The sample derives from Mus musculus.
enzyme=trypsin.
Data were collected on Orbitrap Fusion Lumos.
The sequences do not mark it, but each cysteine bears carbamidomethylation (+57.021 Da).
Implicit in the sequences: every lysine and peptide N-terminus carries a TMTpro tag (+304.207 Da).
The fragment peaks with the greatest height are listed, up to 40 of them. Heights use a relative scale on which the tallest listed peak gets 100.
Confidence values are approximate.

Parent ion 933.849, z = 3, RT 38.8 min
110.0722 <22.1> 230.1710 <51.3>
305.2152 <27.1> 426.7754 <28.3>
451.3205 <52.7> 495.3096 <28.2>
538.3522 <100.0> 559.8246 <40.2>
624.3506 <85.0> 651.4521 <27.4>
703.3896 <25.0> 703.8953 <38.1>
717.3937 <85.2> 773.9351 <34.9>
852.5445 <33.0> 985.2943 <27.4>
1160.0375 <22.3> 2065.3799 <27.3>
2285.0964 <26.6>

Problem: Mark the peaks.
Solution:
mz,ion
451.3205,y1
538.3522,y2
852.5445,b2
426.7754,b2^2
495.3096,b3^2
559.8246,b4^2
624.3506,b5^2
717.3937,b6^2
773.9351,b7^2
110.0722,imm H
305.2152,cleaved tag

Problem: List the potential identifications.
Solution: KDHEEWICTINNISK [0.99]